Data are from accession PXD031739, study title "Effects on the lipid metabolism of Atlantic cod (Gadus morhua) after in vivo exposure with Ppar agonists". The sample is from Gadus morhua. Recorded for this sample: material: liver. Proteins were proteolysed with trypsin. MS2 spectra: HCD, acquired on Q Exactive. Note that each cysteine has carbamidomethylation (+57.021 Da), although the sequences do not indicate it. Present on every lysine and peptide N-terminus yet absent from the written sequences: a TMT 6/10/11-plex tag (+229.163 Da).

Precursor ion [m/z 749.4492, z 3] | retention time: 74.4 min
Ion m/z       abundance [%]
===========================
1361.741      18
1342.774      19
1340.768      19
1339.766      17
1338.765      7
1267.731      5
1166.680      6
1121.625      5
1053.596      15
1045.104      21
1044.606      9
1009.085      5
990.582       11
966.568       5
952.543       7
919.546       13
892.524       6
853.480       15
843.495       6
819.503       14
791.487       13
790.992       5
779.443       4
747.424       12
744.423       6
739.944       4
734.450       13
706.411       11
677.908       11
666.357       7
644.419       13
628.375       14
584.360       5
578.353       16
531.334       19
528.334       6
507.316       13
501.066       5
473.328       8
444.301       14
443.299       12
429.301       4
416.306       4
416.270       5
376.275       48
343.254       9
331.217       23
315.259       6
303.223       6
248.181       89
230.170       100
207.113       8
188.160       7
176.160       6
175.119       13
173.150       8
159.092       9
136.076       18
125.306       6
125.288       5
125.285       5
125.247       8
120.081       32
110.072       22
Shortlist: {"LGGAKPGSEVLLGVFSTR": "99%"}
Modified residues: only the fixed ones | Elemental formula: C96[13C]8H174N24[15N]2O28 | Precursor error: +2.6 ppm | Share of listed intensity explained: 32% | Bonds covered: 9 of 17 | Measured neutral mass: 2245.326 Da
Ion assignments: 120.081 imm F; 175.119 y1+; 230.170 whole tag; 315.259 a1+; 343.254 b1+; 429.301 a3+; 443.299 b5++; 528.334 b4+; 628.375 b9++; 666.357 y6+; 677.908 b10++; 734.450 b11++; 779.443 y7+; 790.992 b12++; 819.503 b13++; 892.524 y8+; 952.543 y17++; 1361.741 y13+